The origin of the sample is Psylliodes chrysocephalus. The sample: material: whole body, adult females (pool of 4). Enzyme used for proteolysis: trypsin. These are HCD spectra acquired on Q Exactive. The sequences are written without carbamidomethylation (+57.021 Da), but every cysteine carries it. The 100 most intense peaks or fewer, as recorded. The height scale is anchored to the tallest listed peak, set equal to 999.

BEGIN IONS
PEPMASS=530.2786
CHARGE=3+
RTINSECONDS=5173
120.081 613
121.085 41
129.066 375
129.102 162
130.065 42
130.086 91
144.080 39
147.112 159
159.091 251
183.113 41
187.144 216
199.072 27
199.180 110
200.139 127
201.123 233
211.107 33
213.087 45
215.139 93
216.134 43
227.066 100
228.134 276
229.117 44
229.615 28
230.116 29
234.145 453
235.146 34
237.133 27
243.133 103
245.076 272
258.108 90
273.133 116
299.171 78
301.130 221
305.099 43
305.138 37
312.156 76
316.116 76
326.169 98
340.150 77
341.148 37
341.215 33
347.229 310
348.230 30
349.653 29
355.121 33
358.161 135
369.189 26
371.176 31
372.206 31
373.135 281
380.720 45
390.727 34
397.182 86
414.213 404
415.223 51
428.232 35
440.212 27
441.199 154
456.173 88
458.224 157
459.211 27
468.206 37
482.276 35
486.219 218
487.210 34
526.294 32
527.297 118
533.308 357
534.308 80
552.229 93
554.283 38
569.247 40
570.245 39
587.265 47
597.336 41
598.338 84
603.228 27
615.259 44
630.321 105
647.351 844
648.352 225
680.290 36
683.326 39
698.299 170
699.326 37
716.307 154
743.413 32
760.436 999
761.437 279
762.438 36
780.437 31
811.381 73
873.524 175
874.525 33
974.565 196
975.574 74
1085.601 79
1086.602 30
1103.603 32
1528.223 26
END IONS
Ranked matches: {"GAEDIETLLNWLSK": "very strong"}
Molecular formula: C71H113N17O24; Calculated monoisotopic mass: 1587.8144 Da; Precursor mass error: -0.3 ppm; Intensity explained: 79%; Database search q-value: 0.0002; Source protein: Lysosomal Pro-X carboxypeptidase (PSYICH_LOCUS4992, A0A9P0CNG3); Position in protein: 257-270; Order taken from the database: G1-A2
Peaks accounted for:
m/z 129.066: b2
m/z 129.102: y1-H2O
m/z 130.086: y1-NH3
m/z 147.112: y1
m/z 159.091: imm. W
m/z 183.113: internal-LS-H2O
m/z 187.144: internal-TL-CO
m/z 200.139: internal-LN-CO
m/z 201.123: internal-LS
m/z 215.139: internal-TL
m/z 216.134: y2-H2O
m/z 227.066: internal-ED-H2O
m/z 228.134: internal-LN
m/z 229.117: internal-DI
m/z 230.116: a3
m/z 234.145: y2
m/z 235.146: y2 iso1
m/z 243.133: internal-IE
m/z 245.076: internal-ED
m/z 258.108: b3
m/z 273.133: internal-NW-CO
m/z 301.130: internal-NW
m/z 316.116: internal-AED
m/z 340.150: internal-EDI-H2O
m/z 347.229: y3
m/z 348.230: y3 iso1
m/z 355.121: b4-H2O
m/z 358.161: internal-EDI
m/z 372.206: y6-NH3²⁺
m/z 373.135: b4
m/z 380.720: y6²⁺
m/z 414.213: internal-LNW
m/z 458.224: a5
m/z 459.211: internal-DIET
m/z 468.206: b5-H2O
m/z 486.219: b5
m/z 527.297: internal-LLNW
m/z 533.308: y4
m/z 534.308: y4 iso1
m/z 587.265: a6
m/z 615.259: b6
m/z 630.321: y5-NH3
m/z 647.351: y5
m/z 648.352: y5 iso1
m/z 698.299: b7-H2O
m/z 716.307: b7
m/z 743.413: y6-NH3
m/z 760.436: y6
m/z 761.437: y6 iso1
m/z 762.438: y6 iso2
m/z 811.381: b8-H2O
m/z 873.524: y7
m/z 874.525: y7 iso1
m/z 974.565: y8
m/z 975.574: y8 iso1
m/z 1085.601: y9-H2O
m/z 1086.602: y9-H2O iso1
m/z 1103.603: y9